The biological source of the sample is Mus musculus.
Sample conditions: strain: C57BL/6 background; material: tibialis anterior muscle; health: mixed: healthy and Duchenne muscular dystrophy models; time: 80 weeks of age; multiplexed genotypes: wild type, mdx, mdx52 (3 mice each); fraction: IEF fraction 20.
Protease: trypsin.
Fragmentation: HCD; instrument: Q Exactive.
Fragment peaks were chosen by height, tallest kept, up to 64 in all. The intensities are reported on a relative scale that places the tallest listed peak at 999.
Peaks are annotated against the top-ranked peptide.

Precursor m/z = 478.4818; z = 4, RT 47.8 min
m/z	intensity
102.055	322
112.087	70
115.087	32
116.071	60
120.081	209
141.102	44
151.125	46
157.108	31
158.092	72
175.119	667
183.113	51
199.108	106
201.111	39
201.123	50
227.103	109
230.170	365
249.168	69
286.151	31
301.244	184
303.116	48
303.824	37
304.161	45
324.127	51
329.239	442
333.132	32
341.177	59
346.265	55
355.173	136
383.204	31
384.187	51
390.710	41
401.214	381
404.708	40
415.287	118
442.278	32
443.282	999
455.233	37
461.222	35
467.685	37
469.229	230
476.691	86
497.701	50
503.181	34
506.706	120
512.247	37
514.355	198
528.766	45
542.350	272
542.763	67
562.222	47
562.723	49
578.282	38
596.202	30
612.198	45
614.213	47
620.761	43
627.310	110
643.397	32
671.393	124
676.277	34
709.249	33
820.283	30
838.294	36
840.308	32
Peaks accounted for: -
Putative IDs: unknown
Measured neutral mass: 1909.898 Da